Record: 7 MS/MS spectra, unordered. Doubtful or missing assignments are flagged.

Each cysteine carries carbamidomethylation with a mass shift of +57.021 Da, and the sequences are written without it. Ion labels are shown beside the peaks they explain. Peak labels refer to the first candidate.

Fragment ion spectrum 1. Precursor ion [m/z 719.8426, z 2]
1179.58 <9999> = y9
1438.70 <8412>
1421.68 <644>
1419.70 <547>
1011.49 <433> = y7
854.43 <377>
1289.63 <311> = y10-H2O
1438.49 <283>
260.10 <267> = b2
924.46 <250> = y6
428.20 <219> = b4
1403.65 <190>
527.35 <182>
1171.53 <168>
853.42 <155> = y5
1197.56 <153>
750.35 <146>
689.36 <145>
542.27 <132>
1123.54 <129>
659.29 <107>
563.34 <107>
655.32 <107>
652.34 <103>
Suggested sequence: MQPASAK[hydroxyisobutyryl]WYDR
Reliability: less likely, 35%
Runners-up: none of these [more likely than not, 65%]

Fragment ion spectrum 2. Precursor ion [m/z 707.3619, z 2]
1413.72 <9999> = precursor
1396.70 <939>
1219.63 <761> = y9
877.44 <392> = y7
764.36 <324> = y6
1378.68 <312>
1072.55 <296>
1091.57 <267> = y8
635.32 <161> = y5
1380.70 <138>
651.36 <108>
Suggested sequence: GHQK[hydroxyisobutyryl]LEEMVTR
Reliability: about even, 40%
Runners-up: none of these [about even, 60%]

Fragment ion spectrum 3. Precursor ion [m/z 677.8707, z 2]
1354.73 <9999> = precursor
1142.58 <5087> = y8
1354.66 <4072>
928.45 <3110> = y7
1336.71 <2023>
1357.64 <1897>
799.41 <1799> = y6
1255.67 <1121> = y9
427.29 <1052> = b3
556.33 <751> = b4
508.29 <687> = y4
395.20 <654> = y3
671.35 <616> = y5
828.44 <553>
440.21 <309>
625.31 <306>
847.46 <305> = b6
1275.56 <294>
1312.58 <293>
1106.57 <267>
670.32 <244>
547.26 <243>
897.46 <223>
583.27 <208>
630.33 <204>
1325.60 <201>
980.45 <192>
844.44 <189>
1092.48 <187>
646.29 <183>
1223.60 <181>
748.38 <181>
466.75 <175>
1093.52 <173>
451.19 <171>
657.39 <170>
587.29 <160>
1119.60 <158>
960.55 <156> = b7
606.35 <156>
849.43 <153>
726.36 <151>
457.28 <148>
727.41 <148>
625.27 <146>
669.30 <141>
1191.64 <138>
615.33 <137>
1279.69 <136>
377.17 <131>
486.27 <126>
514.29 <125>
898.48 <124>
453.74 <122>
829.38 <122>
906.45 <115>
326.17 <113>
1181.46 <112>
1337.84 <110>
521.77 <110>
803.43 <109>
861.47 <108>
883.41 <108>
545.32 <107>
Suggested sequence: VLK[hydroxyisobutyryl]EQYLGYR
Reliability: highly likely, 90%
Runners-up: -
PTMs: hydroxyisobutyrylation on K3; Explained intensity: 60%

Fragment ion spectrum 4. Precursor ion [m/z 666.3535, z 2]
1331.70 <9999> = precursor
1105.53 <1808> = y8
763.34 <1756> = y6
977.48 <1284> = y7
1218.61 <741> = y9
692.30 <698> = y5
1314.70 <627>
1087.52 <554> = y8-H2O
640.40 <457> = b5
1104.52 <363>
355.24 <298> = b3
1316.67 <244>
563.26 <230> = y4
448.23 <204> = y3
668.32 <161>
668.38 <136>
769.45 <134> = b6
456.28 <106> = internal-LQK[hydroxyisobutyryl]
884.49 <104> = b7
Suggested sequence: ILQK[hydroxyisobutyryl]AEDLCR
Reliability: highly likely, 90%
Runners-up: -
PTMs: hydroxyisobutyrylation on K4; Explained intensity: 92%

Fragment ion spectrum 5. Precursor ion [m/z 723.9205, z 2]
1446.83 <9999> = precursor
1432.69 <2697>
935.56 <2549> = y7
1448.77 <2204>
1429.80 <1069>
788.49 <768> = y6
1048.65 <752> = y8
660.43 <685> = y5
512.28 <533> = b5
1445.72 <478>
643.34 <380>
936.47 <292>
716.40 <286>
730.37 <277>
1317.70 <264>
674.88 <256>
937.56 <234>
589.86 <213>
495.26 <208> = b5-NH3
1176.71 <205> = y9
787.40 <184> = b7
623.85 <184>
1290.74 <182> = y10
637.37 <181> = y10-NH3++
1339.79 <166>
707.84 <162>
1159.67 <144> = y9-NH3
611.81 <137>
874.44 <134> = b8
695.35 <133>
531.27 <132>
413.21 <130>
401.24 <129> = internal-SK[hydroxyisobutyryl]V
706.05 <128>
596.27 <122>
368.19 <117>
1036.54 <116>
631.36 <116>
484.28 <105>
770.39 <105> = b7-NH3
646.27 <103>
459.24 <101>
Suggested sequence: VGNQIFQSK[hydroxyisobutyryl]VIK
Reliability: more likely than not, 70%
Runners-up: VGNQIFQSKVIK[hydroxyisobutyryl] [less likely, 15%]

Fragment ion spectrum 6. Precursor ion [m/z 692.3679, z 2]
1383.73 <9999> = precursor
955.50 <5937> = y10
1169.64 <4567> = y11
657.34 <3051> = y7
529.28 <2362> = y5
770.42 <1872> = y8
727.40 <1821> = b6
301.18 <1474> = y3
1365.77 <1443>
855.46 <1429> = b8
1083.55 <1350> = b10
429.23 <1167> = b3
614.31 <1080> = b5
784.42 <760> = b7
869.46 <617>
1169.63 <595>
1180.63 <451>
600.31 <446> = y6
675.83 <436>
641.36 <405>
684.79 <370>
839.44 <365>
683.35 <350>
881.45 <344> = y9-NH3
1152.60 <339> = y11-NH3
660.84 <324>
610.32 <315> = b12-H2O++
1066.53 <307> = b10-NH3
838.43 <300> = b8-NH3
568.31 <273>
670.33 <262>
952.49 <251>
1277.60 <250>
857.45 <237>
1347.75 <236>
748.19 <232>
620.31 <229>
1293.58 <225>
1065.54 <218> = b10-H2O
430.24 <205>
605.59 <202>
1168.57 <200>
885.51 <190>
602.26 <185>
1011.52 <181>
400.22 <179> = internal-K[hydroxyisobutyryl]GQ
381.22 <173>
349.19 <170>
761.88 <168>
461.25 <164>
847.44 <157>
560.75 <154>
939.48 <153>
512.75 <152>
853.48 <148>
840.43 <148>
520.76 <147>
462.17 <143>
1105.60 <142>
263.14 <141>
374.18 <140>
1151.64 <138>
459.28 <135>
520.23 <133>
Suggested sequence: DVK[hydroxyisobutyryl]GQIGAPMPGK
Reliability: highly likely, 85%
Runners-up: none of these [less likely, 15%]
PTMs: hydroxyisobutyrylation on K3; Explained intensity: 77%

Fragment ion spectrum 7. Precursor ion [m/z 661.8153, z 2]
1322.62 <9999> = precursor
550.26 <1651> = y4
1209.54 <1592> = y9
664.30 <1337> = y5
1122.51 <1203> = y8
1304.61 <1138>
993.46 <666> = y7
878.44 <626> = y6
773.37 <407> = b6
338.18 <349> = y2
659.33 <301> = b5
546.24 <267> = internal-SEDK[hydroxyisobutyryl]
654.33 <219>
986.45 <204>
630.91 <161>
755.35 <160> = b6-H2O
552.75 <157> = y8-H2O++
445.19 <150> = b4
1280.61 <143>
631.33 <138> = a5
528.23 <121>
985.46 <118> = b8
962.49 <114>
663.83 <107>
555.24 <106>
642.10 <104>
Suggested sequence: ISEDK[hydroxyisobutyryl]NPDYR
Reliability: highly likely, 90%
Runners-up: -
PTMs: hydroxyisobutyrylation on K5; Explained intensity: 89%

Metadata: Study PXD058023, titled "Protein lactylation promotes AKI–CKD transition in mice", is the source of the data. The origin of the sample is Mus musculus. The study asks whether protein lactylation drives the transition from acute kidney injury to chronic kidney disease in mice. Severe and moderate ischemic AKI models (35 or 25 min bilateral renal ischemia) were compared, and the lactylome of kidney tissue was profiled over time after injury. The proteins had been digested by trypsin. These spectra were measured on timsTOF Pro. The peak lists were processed by MaxQuant, which moves fragments of known charge to their 1+ m/z.